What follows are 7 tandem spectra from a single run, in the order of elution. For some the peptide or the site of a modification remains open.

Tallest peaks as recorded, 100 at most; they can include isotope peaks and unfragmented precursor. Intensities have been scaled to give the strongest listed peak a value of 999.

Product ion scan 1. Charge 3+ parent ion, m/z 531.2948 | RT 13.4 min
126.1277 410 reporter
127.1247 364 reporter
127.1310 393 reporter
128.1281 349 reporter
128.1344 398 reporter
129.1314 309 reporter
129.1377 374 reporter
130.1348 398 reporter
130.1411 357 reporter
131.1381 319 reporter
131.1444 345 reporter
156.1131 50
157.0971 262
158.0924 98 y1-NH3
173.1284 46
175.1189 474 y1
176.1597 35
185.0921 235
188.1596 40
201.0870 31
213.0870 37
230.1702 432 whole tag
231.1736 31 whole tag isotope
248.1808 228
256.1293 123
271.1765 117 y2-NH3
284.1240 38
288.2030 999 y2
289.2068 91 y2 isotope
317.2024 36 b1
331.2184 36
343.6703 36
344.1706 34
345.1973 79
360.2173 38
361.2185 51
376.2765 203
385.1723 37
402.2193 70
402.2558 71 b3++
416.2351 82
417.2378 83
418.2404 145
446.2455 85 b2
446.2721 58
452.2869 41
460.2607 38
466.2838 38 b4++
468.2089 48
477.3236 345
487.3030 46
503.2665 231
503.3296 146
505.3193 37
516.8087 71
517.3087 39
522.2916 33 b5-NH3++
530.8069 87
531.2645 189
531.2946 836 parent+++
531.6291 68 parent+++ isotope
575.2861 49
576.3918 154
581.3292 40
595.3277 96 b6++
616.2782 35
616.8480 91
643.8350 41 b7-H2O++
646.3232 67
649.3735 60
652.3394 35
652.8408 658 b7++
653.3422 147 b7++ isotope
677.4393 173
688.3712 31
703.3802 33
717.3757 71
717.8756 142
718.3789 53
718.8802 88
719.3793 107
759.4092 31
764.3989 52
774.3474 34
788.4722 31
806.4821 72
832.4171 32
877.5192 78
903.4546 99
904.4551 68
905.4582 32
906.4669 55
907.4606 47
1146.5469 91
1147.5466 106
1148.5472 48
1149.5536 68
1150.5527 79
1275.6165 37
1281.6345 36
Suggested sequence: (tmt)-SEK(tmt)QEEDLR [strong]
Modified residues: a TMT 6/10/11-plex tag on the N-terminus and a TMT 6/10/11-plex tag on K3 | Molecular formula: C61[13C]8H116N16[15N]2O24 | Monoisotopic mass: 1590.8619 Da | Share of listed intensity explained: 59% | Protein's organism: Rattus norvegicus | Observed mass: 1590.863 Da

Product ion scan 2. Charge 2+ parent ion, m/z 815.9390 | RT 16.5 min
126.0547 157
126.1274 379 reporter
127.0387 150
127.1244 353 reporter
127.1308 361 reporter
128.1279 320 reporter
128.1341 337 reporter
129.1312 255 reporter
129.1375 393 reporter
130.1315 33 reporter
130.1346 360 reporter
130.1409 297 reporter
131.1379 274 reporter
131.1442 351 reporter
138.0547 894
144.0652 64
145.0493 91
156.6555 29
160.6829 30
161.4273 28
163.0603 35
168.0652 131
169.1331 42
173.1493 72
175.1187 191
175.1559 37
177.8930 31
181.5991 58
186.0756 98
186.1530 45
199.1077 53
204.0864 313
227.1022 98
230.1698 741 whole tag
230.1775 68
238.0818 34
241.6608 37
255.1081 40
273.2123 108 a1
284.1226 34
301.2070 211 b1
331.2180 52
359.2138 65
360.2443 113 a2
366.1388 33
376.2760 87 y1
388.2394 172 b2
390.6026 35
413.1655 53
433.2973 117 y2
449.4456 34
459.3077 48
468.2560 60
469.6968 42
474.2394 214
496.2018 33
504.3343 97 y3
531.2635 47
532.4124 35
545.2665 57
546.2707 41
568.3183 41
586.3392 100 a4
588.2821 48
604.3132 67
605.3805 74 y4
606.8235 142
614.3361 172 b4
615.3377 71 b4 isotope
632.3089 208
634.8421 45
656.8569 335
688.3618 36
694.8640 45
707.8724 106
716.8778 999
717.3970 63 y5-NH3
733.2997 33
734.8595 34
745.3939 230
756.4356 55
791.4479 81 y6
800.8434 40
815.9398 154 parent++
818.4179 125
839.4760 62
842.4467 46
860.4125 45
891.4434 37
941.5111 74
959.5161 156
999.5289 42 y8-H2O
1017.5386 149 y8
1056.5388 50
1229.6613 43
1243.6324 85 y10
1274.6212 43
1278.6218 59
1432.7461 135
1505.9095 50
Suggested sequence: (tmt)-ASPEPEGETAGK(tmt) [very strong]
Modified residues: a TMT 6/10/11-plex tag on the N-terminus and a TMT 6/10/11-plex tag on K12 | Molecular formula: C64[13C]8H117N15[15N]2O25 | Monoisotopic mass: 1629.8616 Da | Share of listed intensity explained: 47% | Protein's organism: Rattus norvegicus | Observed mass: 1629.863 Da

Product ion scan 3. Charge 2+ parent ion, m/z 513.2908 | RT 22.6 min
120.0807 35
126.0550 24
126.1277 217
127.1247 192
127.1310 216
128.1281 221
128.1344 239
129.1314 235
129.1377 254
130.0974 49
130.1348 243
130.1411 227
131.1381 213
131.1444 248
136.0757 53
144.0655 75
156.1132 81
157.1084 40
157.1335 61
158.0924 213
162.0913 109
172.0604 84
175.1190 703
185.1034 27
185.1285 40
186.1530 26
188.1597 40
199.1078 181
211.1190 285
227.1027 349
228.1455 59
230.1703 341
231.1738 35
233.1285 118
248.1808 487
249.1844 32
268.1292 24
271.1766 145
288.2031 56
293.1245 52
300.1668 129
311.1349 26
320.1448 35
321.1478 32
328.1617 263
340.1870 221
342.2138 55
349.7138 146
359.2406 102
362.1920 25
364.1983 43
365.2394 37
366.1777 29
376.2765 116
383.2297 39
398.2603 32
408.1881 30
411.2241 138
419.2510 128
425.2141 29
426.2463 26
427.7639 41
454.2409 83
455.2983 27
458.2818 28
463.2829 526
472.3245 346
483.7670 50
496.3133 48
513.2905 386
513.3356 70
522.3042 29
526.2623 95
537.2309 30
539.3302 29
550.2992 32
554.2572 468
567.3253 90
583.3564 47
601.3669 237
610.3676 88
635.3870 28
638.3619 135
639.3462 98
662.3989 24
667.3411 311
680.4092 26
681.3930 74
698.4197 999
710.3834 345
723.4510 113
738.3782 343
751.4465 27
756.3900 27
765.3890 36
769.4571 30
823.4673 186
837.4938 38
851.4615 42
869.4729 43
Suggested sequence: no confident match
Observed mass: 1024.567 Da

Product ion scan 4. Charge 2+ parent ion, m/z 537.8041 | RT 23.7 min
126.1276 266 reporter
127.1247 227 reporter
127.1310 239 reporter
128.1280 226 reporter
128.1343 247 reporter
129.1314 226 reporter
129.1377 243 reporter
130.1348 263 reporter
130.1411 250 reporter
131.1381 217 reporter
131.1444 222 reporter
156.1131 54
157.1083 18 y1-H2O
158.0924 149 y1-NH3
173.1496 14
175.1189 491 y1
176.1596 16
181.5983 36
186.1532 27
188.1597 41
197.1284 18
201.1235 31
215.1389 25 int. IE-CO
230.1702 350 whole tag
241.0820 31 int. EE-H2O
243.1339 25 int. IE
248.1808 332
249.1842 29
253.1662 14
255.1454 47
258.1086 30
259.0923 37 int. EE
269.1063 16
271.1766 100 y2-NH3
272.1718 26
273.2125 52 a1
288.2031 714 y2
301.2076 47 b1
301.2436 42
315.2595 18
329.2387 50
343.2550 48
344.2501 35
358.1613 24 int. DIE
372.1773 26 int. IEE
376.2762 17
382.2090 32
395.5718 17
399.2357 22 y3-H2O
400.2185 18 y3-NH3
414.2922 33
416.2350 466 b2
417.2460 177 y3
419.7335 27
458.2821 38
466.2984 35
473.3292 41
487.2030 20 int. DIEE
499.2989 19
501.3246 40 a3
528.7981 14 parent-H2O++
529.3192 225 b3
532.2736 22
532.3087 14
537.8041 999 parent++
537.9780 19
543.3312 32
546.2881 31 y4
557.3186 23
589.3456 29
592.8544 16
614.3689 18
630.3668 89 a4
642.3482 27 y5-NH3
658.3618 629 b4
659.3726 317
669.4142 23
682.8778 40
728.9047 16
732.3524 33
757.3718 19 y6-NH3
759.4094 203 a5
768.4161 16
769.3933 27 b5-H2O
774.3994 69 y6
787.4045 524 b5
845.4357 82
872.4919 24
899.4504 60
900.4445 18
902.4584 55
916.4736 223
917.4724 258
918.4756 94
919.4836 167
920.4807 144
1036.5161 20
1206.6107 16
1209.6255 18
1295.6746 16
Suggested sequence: (tmt)-ADIEEIR [moderate] or (tmt)-ADLEEIR [very weak]
The sequence fits with Ile and with Leu.
Observed mass: 1073.594 Da

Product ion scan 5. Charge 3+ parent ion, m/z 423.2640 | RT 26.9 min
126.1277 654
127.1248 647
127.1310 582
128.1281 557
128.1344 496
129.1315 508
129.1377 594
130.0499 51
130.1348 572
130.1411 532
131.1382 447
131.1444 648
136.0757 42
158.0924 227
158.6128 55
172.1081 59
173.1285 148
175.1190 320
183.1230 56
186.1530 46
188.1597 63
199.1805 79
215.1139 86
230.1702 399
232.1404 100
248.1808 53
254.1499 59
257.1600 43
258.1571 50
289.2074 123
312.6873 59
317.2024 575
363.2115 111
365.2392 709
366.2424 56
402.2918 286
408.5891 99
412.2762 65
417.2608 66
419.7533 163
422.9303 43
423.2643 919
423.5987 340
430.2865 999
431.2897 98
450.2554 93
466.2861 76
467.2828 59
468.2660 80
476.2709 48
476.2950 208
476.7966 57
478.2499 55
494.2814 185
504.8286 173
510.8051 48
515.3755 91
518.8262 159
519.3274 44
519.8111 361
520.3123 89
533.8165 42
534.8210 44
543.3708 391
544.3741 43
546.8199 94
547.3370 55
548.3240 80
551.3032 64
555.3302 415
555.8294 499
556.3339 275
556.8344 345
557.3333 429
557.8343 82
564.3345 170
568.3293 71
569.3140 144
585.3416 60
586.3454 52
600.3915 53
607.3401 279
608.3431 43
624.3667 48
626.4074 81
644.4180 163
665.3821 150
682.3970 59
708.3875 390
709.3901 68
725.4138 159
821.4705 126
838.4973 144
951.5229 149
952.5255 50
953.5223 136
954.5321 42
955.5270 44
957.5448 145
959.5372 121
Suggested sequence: unassigned
Observed mass: 1266.770 Da

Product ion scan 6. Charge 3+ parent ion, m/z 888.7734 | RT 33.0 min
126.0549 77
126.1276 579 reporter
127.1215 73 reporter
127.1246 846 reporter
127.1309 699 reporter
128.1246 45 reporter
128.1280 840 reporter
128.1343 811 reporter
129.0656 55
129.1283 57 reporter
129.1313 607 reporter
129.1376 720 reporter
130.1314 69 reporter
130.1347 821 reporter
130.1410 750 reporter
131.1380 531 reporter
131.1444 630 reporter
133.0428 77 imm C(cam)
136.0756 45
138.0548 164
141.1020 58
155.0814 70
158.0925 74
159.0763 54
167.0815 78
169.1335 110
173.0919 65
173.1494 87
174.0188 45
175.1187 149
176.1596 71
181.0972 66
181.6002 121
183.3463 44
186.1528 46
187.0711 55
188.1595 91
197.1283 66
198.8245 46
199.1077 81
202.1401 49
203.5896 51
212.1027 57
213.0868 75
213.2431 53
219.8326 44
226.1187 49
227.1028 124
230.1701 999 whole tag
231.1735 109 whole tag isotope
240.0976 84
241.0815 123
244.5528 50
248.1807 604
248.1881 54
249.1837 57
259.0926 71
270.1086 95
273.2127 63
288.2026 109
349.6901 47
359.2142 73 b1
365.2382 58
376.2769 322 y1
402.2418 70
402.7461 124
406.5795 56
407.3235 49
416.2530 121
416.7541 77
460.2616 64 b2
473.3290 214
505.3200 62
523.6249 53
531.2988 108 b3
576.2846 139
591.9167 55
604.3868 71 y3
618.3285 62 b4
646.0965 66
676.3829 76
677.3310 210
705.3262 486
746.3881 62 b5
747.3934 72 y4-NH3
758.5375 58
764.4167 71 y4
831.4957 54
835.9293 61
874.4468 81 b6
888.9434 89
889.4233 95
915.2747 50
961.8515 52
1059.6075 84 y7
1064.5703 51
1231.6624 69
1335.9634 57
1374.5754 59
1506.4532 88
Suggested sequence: (tmt)-ETASQQEGTEGEEPVVC(cam)LDK(tmt) [strong]
Modified residues: a TMT 6/10/11-plex tag on the N-terminus, carbamidomethylation on C17 and a TMT 6/10/11-plex tag on K20 | Molecular formula: C105[13C]8H184N26[15N]2O43S | Monoisotopic mass: 2663.3002 Da | Share of listed intensity explained: 62% | Protein's organism: Rattus norvegicus | Observed mass: 2663.298 Da

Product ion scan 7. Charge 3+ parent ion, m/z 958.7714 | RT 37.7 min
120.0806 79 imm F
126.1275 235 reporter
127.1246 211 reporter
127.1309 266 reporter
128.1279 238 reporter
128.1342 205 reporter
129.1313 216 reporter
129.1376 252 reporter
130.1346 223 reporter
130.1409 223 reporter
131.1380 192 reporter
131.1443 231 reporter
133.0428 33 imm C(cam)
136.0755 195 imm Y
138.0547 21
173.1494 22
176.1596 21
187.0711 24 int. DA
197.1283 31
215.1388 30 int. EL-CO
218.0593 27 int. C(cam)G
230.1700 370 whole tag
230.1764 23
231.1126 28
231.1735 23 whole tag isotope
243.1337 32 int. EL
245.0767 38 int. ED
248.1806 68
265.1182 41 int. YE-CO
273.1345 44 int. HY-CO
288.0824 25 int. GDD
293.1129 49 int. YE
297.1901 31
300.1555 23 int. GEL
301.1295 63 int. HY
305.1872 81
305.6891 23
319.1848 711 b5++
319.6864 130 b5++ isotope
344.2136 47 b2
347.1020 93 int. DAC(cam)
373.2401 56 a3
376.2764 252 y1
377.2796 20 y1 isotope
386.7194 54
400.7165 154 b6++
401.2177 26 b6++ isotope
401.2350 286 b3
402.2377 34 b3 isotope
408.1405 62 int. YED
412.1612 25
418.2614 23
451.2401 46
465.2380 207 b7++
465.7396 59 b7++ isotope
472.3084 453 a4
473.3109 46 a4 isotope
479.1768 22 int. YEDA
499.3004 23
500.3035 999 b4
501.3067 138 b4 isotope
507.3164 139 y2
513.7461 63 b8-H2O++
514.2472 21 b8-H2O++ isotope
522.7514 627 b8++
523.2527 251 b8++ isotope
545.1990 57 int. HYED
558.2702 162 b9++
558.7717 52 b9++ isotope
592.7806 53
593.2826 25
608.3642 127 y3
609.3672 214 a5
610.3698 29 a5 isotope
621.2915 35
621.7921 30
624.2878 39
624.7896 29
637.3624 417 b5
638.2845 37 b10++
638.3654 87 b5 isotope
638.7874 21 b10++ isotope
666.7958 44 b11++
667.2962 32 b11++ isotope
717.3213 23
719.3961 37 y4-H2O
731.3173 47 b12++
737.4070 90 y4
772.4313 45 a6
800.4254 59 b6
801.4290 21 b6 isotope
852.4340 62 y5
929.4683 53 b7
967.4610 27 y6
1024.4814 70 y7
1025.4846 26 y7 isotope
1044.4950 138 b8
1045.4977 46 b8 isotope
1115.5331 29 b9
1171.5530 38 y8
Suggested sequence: (tmt)-GGGVHYEDAC(cam)GELEFGDDETMK(tmt) [very strong]
Modified residues: a TMT 6/10/11-plex tag on the N-terminus, carbamidomethylation on C10 and a TMT 6/10/11-plex tag on K22 | Molecular formula: C116[13C]8H186N28[15N]2O44S2 | Monoisotopic mass: 2873.2890 Da | Share of listed intensity explained: 93% | Protein's organism: Rattus norvegicus | Observed mass: 2873.292 Da

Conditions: The sample under study is from Rattus norvegicus. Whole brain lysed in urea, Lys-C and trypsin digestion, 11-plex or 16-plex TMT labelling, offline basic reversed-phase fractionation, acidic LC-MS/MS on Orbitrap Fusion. Sample conditions: material: whole brain. Protease used: trypsin. MS/MS on Orbitrap Fusion, fragmentation by HCD.